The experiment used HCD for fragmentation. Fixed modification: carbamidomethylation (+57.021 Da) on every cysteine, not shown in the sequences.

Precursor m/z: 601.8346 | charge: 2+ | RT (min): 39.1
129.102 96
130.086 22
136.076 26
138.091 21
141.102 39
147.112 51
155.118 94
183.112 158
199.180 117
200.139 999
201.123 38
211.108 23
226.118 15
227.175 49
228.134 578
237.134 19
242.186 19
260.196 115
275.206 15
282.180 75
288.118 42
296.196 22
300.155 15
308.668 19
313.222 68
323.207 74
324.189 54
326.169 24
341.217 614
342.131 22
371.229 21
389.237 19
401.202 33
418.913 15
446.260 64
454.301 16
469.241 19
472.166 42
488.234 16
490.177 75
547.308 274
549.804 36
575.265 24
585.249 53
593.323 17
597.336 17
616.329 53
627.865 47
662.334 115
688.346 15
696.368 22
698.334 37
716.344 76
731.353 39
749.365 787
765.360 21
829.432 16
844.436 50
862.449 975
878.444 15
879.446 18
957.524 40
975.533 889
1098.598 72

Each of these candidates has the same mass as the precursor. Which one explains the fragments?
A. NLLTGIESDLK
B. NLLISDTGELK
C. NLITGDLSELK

The answer is NLLISDTGELK, option B. Count of matched b and y ions: 6 for A, 12 for B and 7 for C.

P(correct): 0.99
Fragment ions:
- 129.102: y1-H2O
- 130.086: y1-NH3
- 147.112: y1
- 183.112: internal-IS-H2O
- 199.180: internal-LL-CO
- 200.139: a2
- 201.123: internal-IS
- 211.108: b2-NH3
- 227.175: internal-LL
- 228.134: b2
- 242.186: y2-H2O
- 260.196: y2
- 288.118: internal-TGE
- 300.155: internal-GEL
- 313.222: a3
- 323.207: b3-H2O
- 324.189: b3-NH3
- 341.217: b3
- 371.229: y3-H2O
- 389.237: y3
- 401.202: internal-TGEL
- 446.260: y4
- 454.301: b4
- 547.308: y5
- 593.323: p-NH3^2
- 662.334: y6
- 731.353: y7-H2O
- 749.365: y7
- 844.436: y8-H2O
- 862.449: y8
- 957.524: y9-H2O
- 975.533: y9